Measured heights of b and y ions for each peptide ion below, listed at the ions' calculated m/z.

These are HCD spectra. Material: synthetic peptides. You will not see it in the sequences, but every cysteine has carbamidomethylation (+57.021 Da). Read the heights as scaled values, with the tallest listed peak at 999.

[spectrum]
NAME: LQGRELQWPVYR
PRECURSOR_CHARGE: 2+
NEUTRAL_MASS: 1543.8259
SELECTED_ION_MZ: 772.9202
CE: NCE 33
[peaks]
175.119;999 y(1)
242.150;147 b(2)
338.182;118 y(2)
455.272;192 b(4)
506.272;91 b(8)++
534.303;480 y(4)
554.799;159 b(9)++
584.315;105 b(5)
652.349;184 y(10)++
697.399;71 b(6)
716.378;347 y(11)++
720.383;270 y(5)
825.458;287 b(7)
848.441;190 y(6)
961.525;291 y(7)
1011.537;444 b(8)
1090.568;263 y(8)
1207.658;186 b(10)
1370.722;213 b(11)

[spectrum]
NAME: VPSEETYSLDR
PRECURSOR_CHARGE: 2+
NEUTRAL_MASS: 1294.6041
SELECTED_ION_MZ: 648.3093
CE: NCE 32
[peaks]
175.119;117 y(1)
197.128;97 b(2)
284.160;30 b(3)
290.146;23 y(2)
327.166;2 y(5)++
403.230;29 y(3)
413.203;25 b(4)
490.262;126 y(4)
506.733;2 y(8)++
542.246;22 b(5)
550.249;2 y(9)++
598.775;999 y(10)++
643.293;7 b(6)
653.325;167 y(5)
754.373;247 y(6)
883.416;230 y(7)
893.389;2 b(8)
1012.458;222 y(8)
1099.490;599 y(9)
1121.500;5 b(10)
1196.543;128 y(10)

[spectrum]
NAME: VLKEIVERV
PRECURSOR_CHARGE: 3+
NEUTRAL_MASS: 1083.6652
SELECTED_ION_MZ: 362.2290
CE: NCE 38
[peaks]
118.086;43 y(1)
213.160;97 b(2)
274.187;317 y(2)
403.230;999 y(3)
470.297;212 b(4)
502.298;517 y(4)
583.381;27 b(5)
615.382;513 y(5)
744.425;879 y(6)
872.520;94 y(7)

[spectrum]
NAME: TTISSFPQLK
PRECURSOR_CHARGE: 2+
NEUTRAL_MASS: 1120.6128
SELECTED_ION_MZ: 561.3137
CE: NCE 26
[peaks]
147.113;32 y(1)
203.103;370 b(2)
260.197;23 y(2)
316.187;31 b(3)
388.255;9 y(3)
403.219;41 b(4)
403.724;4 y(7)++
460.266;94 y(8)++
485.308;266 y(4)
490.251;6 b(5)
510.790;16 y(9)++
632.377;128 y(5)
637.319;7 b(6)
719.409;315 y(6)
806.441;999 y(7)
862.430;3 b(8)
919.525;627 y(8)
975.515;5 b(9)
1020.572;23 y(9)

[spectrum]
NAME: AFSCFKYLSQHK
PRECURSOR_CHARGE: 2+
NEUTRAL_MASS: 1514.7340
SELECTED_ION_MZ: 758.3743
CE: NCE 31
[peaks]
147.113;254 y(1)
219.113;585 b(2)
284.172;683 y(2)
306.145;140 b(3)
499.262;522 y(4)
605.805;348 y(9)++
612.346;441 y(5)
649.322;843 y(10)++
685.322;116 b(11)++
722.856;295 y(11)++
741.339;120 b(6)
775.410;999 y(6)
903.505;671 y(7)
904.402;273 b(7)
1017.486;253 b(8)
1050.573;378 y(8)
1210.604;287 y(9)
1232.577;91 b(10)
1297.636;437 y(10)

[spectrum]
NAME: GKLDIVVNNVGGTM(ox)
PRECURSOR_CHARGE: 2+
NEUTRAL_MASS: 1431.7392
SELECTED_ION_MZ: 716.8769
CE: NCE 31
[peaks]
166.053;999 y(1)
186.124;185 b(2)
267.101;523 y(2)
299.208;96 b(3)
324.122;254 y(3)
381.144;547 y(4)
414.235;263 b(4)
477.274;24 b(9)++
480.212;231 y(5)
526.809;12 b(10)++
527.319;331 b(5)
555.319;11 b(11)++
594.255;104 y(6)
626.387;401 b(6)
634.354;13 b(13)++
725.456;302 b(7)
807.367;96 y(8)
839.499;79 b(8)
906.435;36 y(9)
953.541;108 b(9)
1019.519;12 y(10)
1052.610;190 b(10)
1109.631;74 b(11)
1166.653;63 b(12)
1267.700;73 b(13)

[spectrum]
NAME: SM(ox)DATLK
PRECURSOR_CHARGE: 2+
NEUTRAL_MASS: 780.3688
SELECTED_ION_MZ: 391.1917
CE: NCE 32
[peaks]
147.113;999 y(1)
235.075;250 b(2)
260.197;460 y(2)
347.676;37 y(6)++
350.102;124 b(3)
361.245;261 y(3)
421.139;25 b(4)
432.282;320 y(4)
522.186;21 b(5)
547.309;986 y(5)
694.344;109 y(6)

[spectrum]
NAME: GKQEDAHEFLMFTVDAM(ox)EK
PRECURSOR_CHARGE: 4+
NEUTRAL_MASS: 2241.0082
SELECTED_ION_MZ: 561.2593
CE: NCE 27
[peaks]
147.113;53 y(1)
186.124;73 b(2)
354.665;95 y(6)++
405.189;54 y(7)++
423.191;46 y(3)
448.199;48 b(8)++
494.228;216 y(4)
512.238;47 b(13)+++
521.733;153 b(9)++
545.261;234 b(14)+++
558.252;57 b(5)
562.262;32 y(14)+++
578.275;721 b(10)++
609.255;999 y(5)
643.795;753 b(11)++
708.323;484 y(6)
717.330;454 b(12)++
767.853;265 b(13)++
809.371;251 y(7)
956.439;93 y(8)
1155.543;81 b(10)
1286.583;45 b(11)

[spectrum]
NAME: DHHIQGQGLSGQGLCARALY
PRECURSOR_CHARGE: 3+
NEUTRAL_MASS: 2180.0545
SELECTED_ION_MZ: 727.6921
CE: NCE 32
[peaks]
182.081;669 y(1)
253.093;227 b(2)
295.165;63 y(2)
390.152;425 b(3)
408.691;204 b(7)++
437.202;681 b(8)++
462.242;51 y(8)++
493.744;161 b(9)++
503.236;334 b(4)
522.303;155 y(4)
537.260;195 b(10)++
593.341;249 y(5)
631.295;288 b(5)
658.311;184 b(13)++
753.371;867 y(6)
816.375;176 b(7)
866.455;264 y(7)
873.396;487 b(8)
923.477;999 y(8)
943.956;73 b(18)++
986.480;221 b(9)
1051.535;132 y(9)
1073.512;102 b(10)
1108.557;383 y(10)
1195.589;315 y(11)

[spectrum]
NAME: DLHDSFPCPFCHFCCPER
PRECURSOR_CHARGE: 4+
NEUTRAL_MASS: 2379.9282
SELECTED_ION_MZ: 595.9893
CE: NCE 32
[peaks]
175.119;210 y(1)
229.118;44 b(2)
366.177;54 b(3)
481.204;59 b(4)
503.205;58 y(7)++
556.218;133 y(12)+++
561.245;37 y(4)
568.236;182 b(5)
583.220;143 y(8)++
656.755;71 y(9)++
705.281;999 y(10)++
715.305;326 b(6)
721.276;135 y(5)
785.296;56 y(11)++
833.823;44 y(12)++
868.344;220 y(6)
1005.403;128 y(7)
1165.434;64 y(8)

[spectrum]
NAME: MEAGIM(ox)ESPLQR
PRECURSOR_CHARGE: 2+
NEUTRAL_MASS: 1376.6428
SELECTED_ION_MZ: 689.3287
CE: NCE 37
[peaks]
175.119;333 y(1)
261.090;901 b(2)
303.178;138 y(2)
332.127;224 b(3)
389.149;190 b(4)
416.262;52 y(3)
438.716;96 y(7)++
495.258;18 y(8)++
502.233;20 b(5)
513.314;771 y(4)
600.346;999 y(5)
729.389;767 y(6)
876.424;587 y(7)
989.508;62 y(8)
1046.530;173 y(9)
1117.567;163 y(10)
1246.610;26 y(11)

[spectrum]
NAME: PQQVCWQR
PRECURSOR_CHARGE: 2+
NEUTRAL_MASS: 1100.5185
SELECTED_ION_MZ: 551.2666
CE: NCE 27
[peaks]
175.119;91 y(1)
226.119;604 b(2)
303.178;68 y(2)
325.147;16 y(4)++
354.177;264 b(3)
374.682;19 y(5)++
438.711;10 y(6)++
453.246;108 b(4)
489.257;132 y(3)
502.740;91 y(7)++
613.276;32 b(5)
649.287;387 y(4)
748.356;387 y(5)
799.356;18 b(6)
876.414;999 y(6)
927.414;15 b(7)
1004.473;215 y(7)

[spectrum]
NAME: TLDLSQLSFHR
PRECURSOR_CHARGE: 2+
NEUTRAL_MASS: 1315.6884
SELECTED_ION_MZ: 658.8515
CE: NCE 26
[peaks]
175.119;80 y(1)
215.139;151 b(2)
312.178;62 y(2)
330.166;327 b(3)
437.730;28 y(7)++
443.250;48 b(4)
459.246;73 y(3)
494.272;114 y(8)++
530.282;32 b(5)
546.278;216 y(4)
551.786;278 y(9)++
608.328;59 y(10)++
659.362;999 y(5)
787.421;162 y(6)
858.457;14 b(8)
874.453;387 y(7)
987.537;118 y(8)
1102.564;374 y(9)
1142.584;32 b(10)